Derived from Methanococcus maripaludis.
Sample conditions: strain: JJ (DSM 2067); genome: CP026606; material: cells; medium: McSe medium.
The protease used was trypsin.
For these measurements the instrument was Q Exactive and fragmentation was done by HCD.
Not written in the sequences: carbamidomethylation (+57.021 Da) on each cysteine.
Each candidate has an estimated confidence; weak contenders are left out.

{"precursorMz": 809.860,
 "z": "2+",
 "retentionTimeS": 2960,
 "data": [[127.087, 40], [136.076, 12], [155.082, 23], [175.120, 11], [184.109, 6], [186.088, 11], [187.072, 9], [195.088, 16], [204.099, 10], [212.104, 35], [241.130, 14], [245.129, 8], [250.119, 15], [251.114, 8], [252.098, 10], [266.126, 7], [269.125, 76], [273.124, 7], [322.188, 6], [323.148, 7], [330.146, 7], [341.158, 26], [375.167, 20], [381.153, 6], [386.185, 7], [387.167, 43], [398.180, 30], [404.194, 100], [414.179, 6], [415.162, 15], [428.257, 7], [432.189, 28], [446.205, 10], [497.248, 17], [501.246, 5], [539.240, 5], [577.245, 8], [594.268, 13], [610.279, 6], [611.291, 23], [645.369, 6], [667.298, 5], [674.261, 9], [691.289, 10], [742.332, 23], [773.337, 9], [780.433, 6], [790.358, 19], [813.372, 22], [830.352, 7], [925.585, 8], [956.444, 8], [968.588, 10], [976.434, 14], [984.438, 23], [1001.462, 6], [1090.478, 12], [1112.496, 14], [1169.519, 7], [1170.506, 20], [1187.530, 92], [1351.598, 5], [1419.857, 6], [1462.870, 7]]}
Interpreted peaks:
404.194  a4
1187.530  y11
269.125  b3
127.087  a2
212.104  int. PN
398.180  y4
432.189  b4
341.158  y3
155.082  b2
611.291  y6
742.332  y7
813.372  y8
375.167  int. PNY
1170.506  y11-NH3
497.248  y5
195.088  int. GH
415.162  b4-NH3
241.130  a3
976.434  y9
594.268  y11^2
136.076  immonium Y
1090.478  y10
186.088  y2-H2O
204.099  y2
446.205  int. PNYA
691.289  int. PNYAMN
252.098  b3-NH3
187.072  y2-NH3
251.114  b3-H2O
577.245  int. PNYAM
266.126  int. HQ
323.148  y3-H2O
184.109  int. PN-CO
414.179  b4-H2O
381.153  y4-NH3
Shortlist:
* GPNYPNYAMNVGHQG | 99%
Modified residues: none
Calculated monoisotopic mass: 1617.6994 Da
Intensity explained: 74%
Cleavage: one end was not made by the enzyme
Order not shown by the fragments: G1-P2, Q14-G15